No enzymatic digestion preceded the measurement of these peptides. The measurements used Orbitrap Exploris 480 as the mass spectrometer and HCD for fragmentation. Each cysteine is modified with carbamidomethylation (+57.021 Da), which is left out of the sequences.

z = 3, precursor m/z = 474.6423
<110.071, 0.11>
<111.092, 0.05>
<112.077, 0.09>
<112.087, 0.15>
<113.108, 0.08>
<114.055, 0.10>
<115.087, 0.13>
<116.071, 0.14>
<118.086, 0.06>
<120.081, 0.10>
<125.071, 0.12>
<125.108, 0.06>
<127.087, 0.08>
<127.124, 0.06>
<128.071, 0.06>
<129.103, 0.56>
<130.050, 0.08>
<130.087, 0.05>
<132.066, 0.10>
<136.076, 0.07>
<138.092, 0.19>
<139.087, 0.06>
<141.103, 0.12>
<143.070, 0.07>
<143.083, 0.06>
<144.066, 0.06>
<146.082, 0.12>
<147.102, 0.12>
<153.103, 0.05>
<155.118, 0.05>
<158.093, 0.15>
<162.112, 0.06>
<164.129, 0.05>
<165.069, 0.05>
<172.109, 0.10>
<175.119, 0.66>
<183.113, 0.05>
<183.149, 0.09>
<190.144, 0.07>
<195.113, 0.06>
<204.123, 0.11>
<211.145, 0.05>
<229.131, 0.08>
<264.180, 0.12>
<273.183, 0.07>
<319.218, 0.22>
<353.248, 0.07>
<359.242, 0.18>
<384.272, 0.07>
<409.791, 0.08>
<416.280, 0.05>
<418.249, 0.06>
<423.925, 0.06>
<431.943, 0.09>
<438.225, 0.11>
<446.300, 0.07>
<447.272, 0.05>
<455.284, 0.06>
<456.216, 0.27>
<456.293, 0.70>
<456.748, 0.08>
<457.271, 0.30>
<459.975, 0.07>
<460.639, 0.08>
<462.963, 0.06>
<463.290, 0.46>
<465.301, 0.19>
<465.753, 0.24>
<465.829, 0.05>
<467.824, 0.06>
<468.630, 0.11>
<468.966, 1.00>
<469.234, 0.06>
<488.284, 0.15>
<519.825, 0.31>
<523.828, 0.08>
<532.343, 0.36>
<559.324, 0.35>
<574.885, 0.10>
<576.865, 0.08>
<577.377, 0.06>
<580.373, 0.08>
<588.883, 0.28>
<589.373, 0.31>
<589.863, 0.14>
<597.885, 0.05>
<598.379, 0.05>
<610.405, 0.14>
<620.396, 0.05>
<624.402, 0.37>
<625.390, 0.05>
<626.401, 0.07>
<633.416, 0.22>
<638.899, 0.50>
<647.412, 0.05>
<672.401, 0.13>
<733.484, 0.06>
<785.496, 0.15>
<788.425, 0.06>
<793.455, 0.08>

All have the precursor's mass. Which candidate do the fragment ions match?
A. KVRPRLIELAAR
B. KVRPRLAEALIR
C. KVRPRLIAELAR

C, KVRPRLIAELAR. Match counts for b and y ions: 11 for A, 9 for B and 15 for C.

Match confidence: confident, 99%
What each peak is: 112.087 [R-NH3 immonium], 158.093 [y1-NH3], 175.119 [y1], 211.145 [b2-NH3], 229.131 [y2-NH3], 319.218 [b5^2], 359.242 [y3], 384.272 [b3], 431.943 [y11^3], 467.824 [b8^2], 468.630 [precursor-H2O^3], 468.966 [precursor-NH3^3], 488.284 [y4], 519.825 [y9^2], 523.828 [b9-NH3^2], 532.343 [b9^2], 559.324 [y5], 580.373 [b10-NH3^2], 588.883 [b10^2], 589.373 [y10-NH3^2], 597.885 [y10^2], 620.396 [b5-NH3], 624.402 [b11^2], 638.899 [y11-NH3^2], 647.412 [y11^2], 672.401 [y6], 733.484 [b6-NH3], 785.496 [y7]